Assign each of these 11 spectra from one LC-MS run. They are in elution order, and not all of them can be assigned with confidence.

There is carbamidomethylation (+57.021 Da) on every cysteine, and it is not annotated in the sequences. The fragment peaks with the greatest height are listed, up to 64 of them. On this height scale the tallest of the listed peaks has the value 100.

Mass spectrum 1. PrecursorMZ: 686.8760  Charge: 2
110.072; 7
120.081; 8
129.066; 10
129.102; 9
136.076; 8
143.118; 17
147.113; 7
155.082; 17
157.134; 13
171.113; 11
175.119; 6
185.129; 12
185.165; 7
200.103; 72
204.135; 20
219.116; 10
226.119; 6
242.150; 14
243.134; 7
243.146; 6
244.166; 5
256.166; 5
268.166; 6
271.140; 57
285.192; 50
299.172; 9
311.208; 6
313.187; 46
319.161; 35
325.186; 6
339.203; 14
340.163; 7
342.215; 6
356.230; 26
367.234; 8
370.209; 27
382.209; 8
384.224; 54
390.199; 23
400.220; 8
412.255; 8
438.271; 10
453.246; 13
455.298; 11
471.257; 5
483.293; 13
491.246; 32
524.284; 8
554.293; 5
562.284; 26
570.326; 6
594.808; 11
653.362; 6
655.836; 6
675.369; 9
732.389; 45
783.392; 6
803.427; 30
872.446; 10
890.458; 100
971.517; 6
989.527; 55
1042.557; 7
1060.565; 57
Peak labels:
- y1+ +K, 147.113
- y2+ +G, 204.135
- b4+, 400.220
- y1-H2O+, 129.102
- b4-H2O+, 382.209
- b6-H2O+, 554.293
- b7-H2O+, 653.362
- b8-NH3++, 384.224
Matches:
  KGDVTAVIGPSGSGK - about even

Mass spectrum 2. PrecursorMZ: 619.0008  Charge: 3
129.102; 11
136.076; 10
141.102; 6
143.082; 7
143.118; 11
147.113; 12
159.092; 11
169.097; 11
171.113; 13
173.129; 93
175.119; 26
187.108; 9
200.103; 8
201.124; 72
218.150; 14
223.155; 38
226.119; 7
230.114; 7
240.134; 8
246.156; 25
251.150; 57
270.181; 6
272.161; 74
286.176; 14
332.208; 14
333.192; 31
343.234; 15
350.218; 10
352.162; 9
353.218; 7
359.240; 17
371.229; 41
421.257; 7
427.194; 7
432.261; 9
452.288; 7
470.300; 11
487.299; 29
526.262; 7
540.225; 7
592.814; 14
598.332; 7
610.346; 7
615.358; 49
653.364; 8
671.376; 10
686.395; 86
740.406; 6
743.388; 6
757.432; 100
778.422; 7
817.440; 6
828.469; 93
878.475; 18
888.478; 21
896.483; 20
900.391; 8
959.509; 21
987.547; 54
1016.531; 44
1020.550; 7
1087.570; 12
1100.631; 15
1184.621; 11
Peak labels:
- y1+ +R, 175.119
- y2+ +A, 246.156
- y3+ +L, 359.240
- y4+ +Q, 487.299
- y5+ +Q, 615.358
- y6+ +A, 686.395
- y7+ +A, 757.432
- y8+ +A, 828.469
- y9+ +M, 959.509
- y10+ +G, 1016.531
- y11+ +A, 1087.570
- y12+ +P, 1184.621
- y12++, 592.814
- b2+ +TV, 201.124
- b3+ +A, 272.161
- b4+ +V, 371.229
- b5+ +V, 470.300
- b8+ +GSG, 671.376
- b11+ +PAG, 896.483
- y5-NH3+, 598.332
- y7-NH3+, 740.406
- b4-H2O+, 353.218
- b5-H2O+, 452.288
- b8-H2O+, 653.364
- b11-H2O+, 878.475
- a2+, 173.129
- a4+, 343.234
- int(PA-CO), 141.102
- int(AA), 143.082
- int(VA-CO), 143.118
- int(PA), 169.097
- int(VA), 171.113
- int(AQ), 200.103
- int(GPA), 226.119
- int(VAV), 270.181
Matches:
  TVAVVGSGPAGMAAAQQLAR - almost certain
Chemical formula: C78H135N25O25S
Precursor mass error: +1.3 ppm
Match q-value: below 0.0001
Protein: Glutamate synthase [NADPH] small chain (gltD, Q0K673)

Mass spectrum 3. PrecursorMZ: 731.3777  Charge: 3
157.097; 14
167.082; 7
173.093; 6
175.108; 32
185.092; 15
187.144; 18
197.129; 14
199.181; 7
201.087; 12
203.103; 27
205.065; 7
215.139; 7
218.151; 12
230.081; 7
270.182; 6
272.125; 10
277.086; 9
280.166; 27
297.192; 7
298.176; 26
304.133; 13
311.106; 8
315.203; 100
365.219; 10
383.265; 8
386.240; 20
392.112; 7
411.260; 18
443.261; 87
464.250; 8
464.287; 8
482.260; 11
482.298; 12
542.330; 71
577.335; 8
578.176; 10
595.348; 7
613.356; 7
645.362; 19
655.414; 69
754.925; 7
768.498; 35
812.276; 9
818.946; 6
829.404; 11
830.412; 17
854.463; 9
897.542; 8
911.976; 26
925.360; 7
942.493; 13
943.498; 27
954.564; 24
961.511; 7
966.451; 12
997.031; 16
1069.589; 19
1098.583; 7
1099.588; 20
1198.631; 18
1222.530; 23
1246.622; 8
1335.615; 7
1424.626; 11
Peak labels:
- y2+ +AK, 218.151
- y3+ +P, 315.203
- y4+ +A, 386.240
- y5+ +G, 443.261
- y6+ +V, 542.330
- y7+ +L, 655.414
- y8+ +I, 768.498
- y9+ +E, 897.542
- y10+ +G, 954.564
- y11+ +D, 1069.589
- y12+ +E, 1198.631
- b2+ +TT, 203.103
- b6+, 613.356
- b13+, 1424.626
- y3-H2O+, 297.192
- y3-NH3+, 298.176
- b2-H2O+, 185.092
- b5-H2O+, 482.260
- b6-H2O+, 595.348
- a2+, 175.108
- int(VG), 157.097
- int(LVG), 270.182
- int(M[+15.9949]E), 277.086
- int(YM[+15.9949]), 311.106
- int(ILVG), 383.265
- int(M[+15.9949]ED), 392.112
- int(PSII), 411.260
- int(PSIIA), 482.298
- int(PSIIAY), 645.362
Matches:
  TTPSIIAYM[+15.9949]EDGEILVGAPAK - almost certain
Chemical formula: C97H158N22O33S
Precursor mass error: +1.4 ppm
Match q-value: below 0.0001
Protein: Chaperone protein DnaK (dnaK, Q0K757)

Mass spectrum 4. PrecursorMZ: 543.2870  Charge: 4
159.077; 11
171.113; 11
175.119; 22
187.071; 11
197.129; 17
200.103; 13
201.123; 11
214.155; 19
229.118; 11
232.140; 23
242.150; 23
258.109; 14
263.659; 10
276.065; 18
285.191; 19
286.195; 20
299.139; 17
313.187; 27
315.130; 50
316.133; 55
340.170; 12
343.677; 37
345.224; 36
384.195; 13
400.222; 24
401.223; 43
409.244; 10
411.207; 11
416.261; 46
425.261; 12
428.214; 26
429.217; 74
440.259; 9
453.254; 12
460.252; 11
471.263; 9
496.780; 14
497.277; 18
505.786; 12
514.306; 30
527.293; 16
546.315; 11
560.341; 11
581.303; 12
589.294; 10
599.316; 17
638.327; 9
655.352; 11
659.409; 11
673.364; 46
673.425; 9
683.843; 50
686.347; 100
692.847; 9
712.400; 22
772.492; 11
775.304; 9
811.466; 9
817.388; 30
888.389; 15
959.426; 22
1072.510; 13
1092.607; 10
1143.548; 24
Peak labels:
- y1+ +R, 175.119
- y3+ +GI, 345.224
- y4+ +A, 416.261
- y6+ +EQ, 673.364
- b2+ +QL, 242.150
- b3+ +A, 313.187
- b9++, 505.786
- b12++ +VCD, 692.847
- y5-NH3+, 527.293
- y6-H2O+, 655.352
- y10-NH3+, 1143.548
- b4-NH3+, 409.244
- b9-H2O++, 496.780
- b9-NH3++, 497.277
- b10-NH3+, 1092.607
- b10-H2O++, 546.315
- b12-H2O++, 683.843
- a2+, 214.155
- a3+, 285.191
Matches:
  QLALAIRDEVCDLEQAGIR - highly likely
Chemical formula: C91H156N28O31S
Precursor mass error: -1.1 ppm
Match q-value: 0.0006
Protein: 5-methyltetrahydropteroyltriglutamate--homocysteine methyltransferase (metE, Q0K0V6)
Looks chimeric with: TGAAAAVGLVMPELDGR, charge 3, m/z 543.29; its peaks: b2+ 159.077, y2+ 232.140, y4+ 460.252, y5+ 589.294, b8+ 599.316, y6+ 686.347, b9+ 712.400, b10+ 811.466, y7+ 817.388

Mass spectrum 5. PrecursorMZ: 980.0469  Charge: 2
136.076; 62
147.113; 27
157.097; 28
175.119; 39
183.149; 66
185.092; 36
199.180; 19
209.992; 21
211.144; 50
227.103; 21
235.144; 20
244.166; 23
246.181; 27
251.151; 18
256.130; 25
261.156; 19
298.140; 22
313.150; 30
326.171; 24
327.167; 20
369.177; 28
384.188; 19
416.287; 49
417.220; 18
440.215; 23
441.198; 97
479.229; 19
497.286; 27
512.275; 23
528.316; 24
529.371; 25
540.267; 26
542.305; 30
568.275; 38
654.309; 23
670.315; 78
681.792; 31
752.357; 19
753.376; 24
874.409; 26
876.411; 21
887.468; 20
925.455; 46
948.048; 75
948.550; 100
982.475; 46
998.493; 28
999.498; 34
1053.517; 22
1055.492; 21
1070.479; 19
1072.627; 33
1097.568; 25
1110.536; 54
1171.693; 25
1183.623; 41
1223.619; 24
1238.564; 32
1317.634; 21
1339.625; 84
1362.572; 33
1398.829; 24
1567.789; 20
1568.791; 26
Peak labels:
- y1+ +K, 147.113
- y2+ +V, 246.181
- y4+ +GL, 416.287
- y5+ +I, 529.371
- y10+, 1072.627
- y11+ +V, 1171.693
- y14+ +GGL, 1398.829
- b9+, 887.468
- b13+, 1317.634
- b2-NH3+, 211.144
- p-CH4SO++, 948.048
- p-CH4SO++ iso1, 948.550
Matches:
  KVM[+15.9949]DAGGLVSDDIIIGLVK - highly likely
Chemical formula: C86H151N21O28S
Precursor mass error: +1.8 ppm
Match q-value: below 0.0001
Protein: Adenylate kinase (adk, Q0KE20)

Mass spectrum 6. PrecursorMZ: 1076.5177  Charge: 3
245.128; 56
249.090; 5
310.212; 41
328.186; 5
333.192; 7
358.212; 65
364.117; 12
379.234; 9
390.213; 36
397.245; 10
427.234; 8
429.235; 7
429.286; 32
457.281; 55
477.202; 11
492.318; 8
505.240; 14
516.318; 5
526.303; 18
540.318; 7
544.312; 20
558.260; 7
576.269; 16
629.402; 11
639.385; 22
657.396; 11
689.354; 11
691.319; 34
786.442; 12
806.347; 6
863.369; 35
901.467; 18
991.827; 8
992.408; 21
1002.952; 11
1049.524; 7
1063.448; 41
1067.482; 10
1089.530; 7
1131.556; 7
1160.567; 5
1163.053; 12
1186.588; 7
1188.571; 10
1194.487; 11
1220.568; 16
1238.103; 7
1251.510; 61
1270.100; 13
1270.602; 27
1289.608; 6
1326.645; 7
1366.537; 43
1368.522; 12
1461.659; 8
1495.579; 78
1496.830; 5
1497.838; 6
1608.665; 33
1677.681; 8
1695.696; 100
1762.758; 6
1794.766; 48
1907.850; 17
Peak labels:
- y10+, 1049.524
- y11+ +H, 1186.588
- y20++, 1163.053
- y21++ +D, 1220.568
- y22++ +V, 1270.100
- y23++ +I, 1326.645
- b3+ +LVD, 328.186
- b4+ +T, 429.235
- b5+ +M[+15.9949], 576.269
- b6+ +I, 689.354
- y21-CH4SO++, 1188.571
- y22-CH4SO++, 1238.103
- b5-H2O+, 558.260
- y22++ iso1, 1270.602
Matches:
  LVDTM[+15.9949]IVDGLWDVYNQYHM[+15.9949]GITAENVAK - about even
  LVDTM[+15.9949]LVDGLWDVYNQYHM[+15.9949]GITAENVAK - about even
Looks chimeric with: FPIVSIEDGMAEGDWDGWK, charge 2, m/z 1076.49; its peaks: b2+ 245.128, y2+ 333.192, b3+ 358.212, y3+ 390.213, b4+ 457.281, y4+ 505.240, b5+ 544.312, b6+ 657.396, y5+ 691.319, b7+ 786.442, y6+ 806.347, y7+ 863.369, b8+ 901.467, y8+ 992.408, y9+ 1063.448, b10+ 1089.530, b11+ 1160.567, y10+ 1194.487, y11+ 1251.510, b12+ 1289.608, y12+ 1366.537, b14+ 1461.659, y13+ 1495.579, y14+ 1608.665, y15+ 1695.696, b16+ 1762.758, y16+ 1794.766, y17+ 1907.850

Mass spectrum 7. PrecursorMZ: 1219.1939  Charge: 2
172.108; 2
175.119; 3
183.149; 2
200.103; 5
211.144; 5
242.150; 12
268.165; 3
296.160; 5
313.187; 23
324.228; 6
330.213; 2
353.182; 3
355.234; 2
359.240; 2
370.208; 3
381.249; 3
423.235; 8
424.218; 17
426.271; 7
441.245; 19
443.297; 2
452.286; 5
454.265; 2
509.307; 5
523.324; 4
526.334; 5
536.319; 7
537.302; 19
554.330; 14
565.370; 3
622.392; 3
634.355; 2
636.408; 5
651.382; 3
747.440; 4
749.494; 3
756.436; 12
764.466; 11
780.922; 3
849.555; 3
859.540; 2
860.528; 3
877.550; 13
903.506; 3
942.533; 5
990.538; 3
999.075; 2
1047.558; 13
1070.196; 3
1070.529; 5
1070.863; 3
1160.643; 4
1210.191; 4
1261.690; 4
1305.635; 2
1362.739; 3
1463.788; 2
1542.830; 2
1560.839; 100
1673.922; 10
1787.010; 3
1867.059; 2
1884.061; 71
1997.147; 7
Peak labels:
- y1+ +R, 175.119
- y3+ +AI, 359.240
- y7+, 756.436
- y8+ +F, 903.506
- y9+ +S, 990.538
- y10+ +G, 1047.558
- y11+ +I, 1160.643
- y12+ +T, 1261.690
- y13+ +T, 1362.739
- y14+ +T, 1463.788
- y15+ +P, 1560.839
- y15++, 780.922
- y16+ +L, 1673.922
- y17+ +L, 1787.010
- y18+ +P, 1884.061
- y18++, 942.533
- y19+ +L, 1997.147
- y19++, 999.075
- b2+ +QA, 200.103
- b3+ +L, 313.187
- b4+ +Q, 441.245
- b5+ +L, 554.330
- b6+ +P, 651.382
- b7+ +L, 764.466
- b8+ +L, 877.550
- y15-H2O+, 1542.830
- b3-NH3+, 296.160
- b4-H2O+, 423.235
- b4-NH3+, 424.218
- b5-H2O+, 536.319
- b5-NH3+, 537.302
- b6-NH3+, 634.355
- b7-NH3+, 747.440
- b8-H2O+, 859.540
- b8-NH3+, 860.528
- a2+, 172.108
- a5+, 526.334
- a8+, 849.555
- p-H2O++, 1210.191
- int(LP-CO), 183.149
- int(LP), 211.144
- int(LQ), 242.150
- int(LPL), 324.228
- int(LQL), 355.234
- int(ALQL), 426.271
- int(LQLP), 452.286
Matches:
  QALQLPLLPTTTIGSFPQTAAIR - almost certain
Chemical formula: C111H185N29O32
Precursor mass error: -0.3 ppm
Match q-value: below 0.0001
Protein: 5-methyltetrahydropteroyltriglutamate--homocysteine methyltransferase (metE, Q0K0V6)

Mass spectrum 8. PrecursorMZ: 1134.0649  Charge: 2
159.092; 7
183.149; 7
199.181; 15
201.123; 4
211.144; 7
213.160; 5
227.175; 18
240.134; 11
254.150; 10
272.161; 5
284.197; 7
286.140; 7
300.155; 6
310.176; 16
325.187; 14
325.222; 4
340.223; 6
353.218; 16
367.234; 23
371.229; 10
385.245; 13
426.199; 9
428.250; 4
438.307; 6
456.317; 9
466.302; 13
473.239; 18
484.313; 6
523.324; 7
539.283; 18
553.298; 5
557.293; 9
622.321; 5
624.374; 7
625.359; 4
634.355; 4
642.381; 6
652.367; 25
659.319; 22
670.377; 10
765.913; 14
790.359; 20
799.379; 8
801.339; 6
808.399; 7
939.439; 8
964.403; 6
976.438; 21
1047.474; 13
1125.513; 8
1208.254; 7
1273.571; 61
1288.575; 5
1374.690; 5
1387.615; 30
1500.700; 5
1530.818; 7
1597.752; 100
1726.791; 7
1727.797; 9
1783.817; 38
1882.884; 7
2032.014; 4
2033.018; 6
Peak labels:
- y2+ +YK, 310.176
- y3+ +Y, 473.239
- y4+ +W, 659.319
- y5+ +M, 790.359
- y6+ +W, 976.438
- y7+ +A, 1047.474
- y9+ +PE, 1273.571
- y10+ +N, 1387.615
- y11+ +I, 1500.700
- y12+ +P, 1597.752
- y12++, 799.379
- y13+ +E, 1726.791
- y14+ +G, 1783.817
- y15+ +V, 1882.884
- b2+ +LL, 227.175
- b3+ +G, 284.197
- b4+ +T, 385.245
- b5+ +V, 484.313
- b7+ +GE, 670.377
- b4-H2O+, 367.234
- b5-H2O+, 466.302
- b6-H2O+, 523.324
- b7-H2O+, 652.367
- a2+, 199.181
- a5+, 456.317
- a7+, 642.381
- int(PI-CO), 183.149
- int(TV), 201.123
- int(PI), 211.144
- int(LGT-H2O), 254.150
- int(LGT), 272.161
- int(VGE), 286.140
- int(PIN), 325.187
- int(LGTV), 371.229
- int(PINPEA), 622.321
- int(PEAWMW), 801.339
- imm. W, 159.092
- y13+ iso1, 1727.797
Matches:
  LLGTVGEPINPEAWMWYYK - almost certain
Chemical formula: C109H155N23O28S
Precursor mass error: +0.9 ppm
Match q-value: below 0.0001

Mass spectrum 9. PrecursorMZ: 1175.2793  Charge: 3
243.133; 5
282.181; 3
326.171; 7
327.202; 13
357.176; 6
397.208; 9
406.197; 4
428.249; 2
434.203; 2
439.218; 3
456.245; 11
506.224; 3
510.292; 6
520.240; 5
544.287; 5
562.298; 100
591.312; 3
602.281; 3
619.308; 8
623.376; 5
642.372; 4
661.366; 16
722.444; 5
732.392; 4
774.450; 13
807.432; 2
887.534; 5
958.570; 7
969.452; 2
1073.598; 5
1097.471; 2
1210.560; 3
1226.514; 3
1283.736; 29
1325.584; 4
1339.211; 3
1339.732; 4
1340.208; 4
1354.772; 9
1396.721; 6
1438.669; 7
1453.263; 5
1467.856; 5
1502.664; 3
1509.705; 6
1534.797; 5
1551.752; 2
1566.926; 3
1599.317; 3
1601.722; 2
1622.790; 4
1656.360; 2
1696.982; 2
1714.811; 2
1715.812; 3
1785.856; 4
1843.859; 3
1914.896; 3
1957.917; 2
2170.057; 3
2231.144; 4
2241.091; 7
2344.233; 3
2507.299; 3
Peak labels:
- y6+, 562.298
- y7+ +V, 661.366
- y8+ +L, 774.450
- y9+ +I, 887.534
- y10+ +A, 958.570
- y11+ +D, 1073.598
- y13+ +PL, 1283.736
- y13++, 642.372
- y14+ +A, 1354.772
- y15+ +L, 1467.856
- y16+ +V, 1566.926
- y26++, 1339.211
- y27++ +D, 1396.721
- y28++ +I, 1453.263
- y29++ +Y, 1534.797
- y30++ +E, 1599.317
- b3+ +VNI, 327.202
- b4+ +E, 456.245
- b5+ +Y, 619.308
- b6+ +I, 732.392
- b17+, 1957.917
- b19+ +VL, 2170.057
- b20+ +A, 2241.091
- b4-NH3+, 439.218
- b5-NH3+, 602.281
- a4+, 428.249
- a5+, 591.312
- int(IE), 243.133
- int(LAP), 282.181
- int(PLD), 326.171
- int(NIE), 357.176
- int(APLD), 397.208
- int(IEY), 406.197
- int(PLDAI), 510.292
- int(NIEY), 520.240
- int(PLDAIL), 623.376
Matches:
  VNIEYIDSEELESGHLEVLAPLDAILVPGGFGK - highly likely
Chemical formula: C160H251N37O52
Precursor mass error: +0.8 ppm
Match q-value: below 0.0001
Protein: CTP synthase (pyrG, Q0KCE5)

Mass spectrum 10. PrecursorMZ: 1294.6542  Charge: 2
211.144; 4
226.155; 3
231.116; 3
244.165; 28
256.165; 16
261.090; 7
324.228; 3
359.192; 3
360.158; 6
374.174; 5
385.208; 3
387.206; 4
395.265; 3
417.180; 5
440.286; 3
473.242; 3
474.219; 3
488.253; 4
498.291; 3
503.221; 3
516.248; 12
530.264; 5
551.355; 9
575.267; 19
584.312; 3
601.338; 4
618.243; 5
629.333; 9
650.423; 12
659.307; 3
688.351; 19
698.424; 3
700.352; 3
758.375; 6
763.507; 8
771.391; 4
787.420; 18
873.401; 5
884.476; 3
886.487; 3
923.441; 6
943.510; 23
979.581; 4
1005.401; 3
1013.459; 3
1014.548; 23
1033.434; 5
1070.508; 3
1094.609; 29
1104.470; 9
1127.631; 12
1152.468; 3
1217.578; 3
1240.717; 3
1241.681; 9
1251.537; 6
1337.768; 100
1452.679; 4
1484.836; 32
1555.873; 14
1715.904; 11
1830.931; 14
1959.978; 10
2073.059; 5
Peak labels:
- y2+ +PK, 244.165
- y3+ +D, 359.192
- y4+ +D, 474.219
- y5+ +T, 575.267
- y6+ +I, 688.351
- y7+ +V, 787.420
- y8+ +V, 886.487
- y9+ +G, 943.510
- y10+ +A, 1014.548
- y11+ +L, 1127.631
- y12+ +L, 1240.717
- y13+ +P, 1337.768
- y14+ +F, 1484.836
- y15+ +A, 1555.873
- y16+ +C, 1715.904
- y17+ +D, 1830.931
- y18+ +E, 1959.978
- y19+ +L, 2073.059
- b3+ +GVV, 256.165
- b4+ +M, 387.206
- b5+ +E, 516.248
- b6+ +L, 629.333
- b7+ +E, 758.375
- b8+ +D, 873.401
- b9+ +C, 1033.434
- b10+ +A, 1104.470
- b11+ +F, 1251.537
- y2-H2O+, 226.155
- a5+, 488.253
- a6+, 601.338
- int(PL), 211.144
- int(VM), 231.116
- int(ME), 261.090
- int(PLL), 324.228
- int(VME), 360.158
- int(MEL), 374.174
- int(PLLA), 395.265
- int(VMEL), 473.242
- int(PLLAGV), 551.355
Matches:
  GVVMELEDCAFPLLAGVVITDDPK - almost certain
Chemical formula: C115H186N26O37S2
Precursor mass error: +1.0 ppm
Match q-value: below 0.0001
Protein: Malate dehydrogenase (mdh, Q0K8F5)

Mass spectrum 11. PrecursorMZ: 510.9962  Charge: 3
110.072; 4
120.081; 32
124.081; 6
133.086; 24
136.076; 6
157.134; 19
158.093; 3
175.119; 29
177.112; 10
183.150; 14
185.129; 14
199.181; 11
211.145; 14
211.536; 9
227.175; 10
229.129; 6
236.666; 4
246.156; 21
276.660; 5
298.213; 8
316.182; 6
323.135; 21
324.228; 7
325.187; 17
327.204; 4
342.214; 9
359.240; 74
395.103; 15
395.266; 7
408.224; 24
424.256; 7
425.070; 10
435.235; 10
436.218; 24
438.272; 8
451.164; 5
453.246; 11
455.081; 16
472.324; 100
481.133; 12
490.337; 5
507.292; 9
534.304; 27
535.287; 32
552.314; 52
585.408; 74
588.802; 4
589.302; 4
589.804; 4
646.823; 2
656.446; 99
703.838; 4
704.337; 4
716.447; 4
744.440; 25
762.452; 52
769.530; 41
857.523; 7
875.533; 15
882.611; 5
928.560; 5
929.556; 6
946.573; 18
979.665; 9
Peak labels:
- y1+ +R, 175.119
- y2+ +A, 246.156
- y3+ +L, 359.240
- y4+ +L, 472.324
- y4++, 236.666
- y5+ +L, 585.408
- y6+ +A, 656.446
- y7+ +L, 769.530
- y8+ +L, 882.611
- y9+ +P, 979.665
- y9++, 490.337
- b4+, 453.246
- b5+ +V, 552.314
- b7+ +PL, 762.452
- b8+ +L, 875.533
- b9+ +A, 946.573
- y1-NH3+, 158.093
- y2-NH3+, 229.129
- y3-NH3+, 342.214
- b3-NH3+, 323.135
- b4-H2O+, 435.235
- b4-NH3+, 436.218
- b5-H2O+, 534.304
- b5-NH3+, 535.287
- b7-H2O+, 744.440
- b8-H2O+, 857.523
- b9-H2O+, 928.560
- int(LA-CO), 157.134
- int(PL-CO), 183.150
- int(LA), 185.129
- int(LL-CO), 199.181
- int(PL), 211.145
- int(LL), 227.175
- int(LLA), 298.213
- int(PLL), 324.228
- int(PNL), 325.187
- int(NLV), 327.204
- int(PLLA), 395.266
- int(PNLV), 424.256
Matches:
  QPNLVPLLALLLAR - almost certain
Chemical formula: C72H127N19O17
Precursor mass error: +0.7 ppm
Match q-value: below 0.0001

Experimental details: Source organism: Cupriavidus necator H16. The study asks how the chemolithoautotroph Cupriavidus necator H16 allocates its proteome across growth conditions. Cells were grown in chemostats limited by fructose, formate, succinate or ammonium, with the dilution (growth) rate raised stepwise from 0.05 to 0.25 per hour. Steady-state proteomes were quantified label-free and used to constrain a resource balance analysis model. Recorded for this sample: strain: H16 (DSM 428); genome: GCA_000009285.2; material: whole cells; setting: chemostat steady state; medium: minimal medium, ammonium limitation (fructose carbon source); dilution rate: 0.25 per hour. The digestion used trypsin. Spectra from Q Exactive HF, fragmentation method HCD.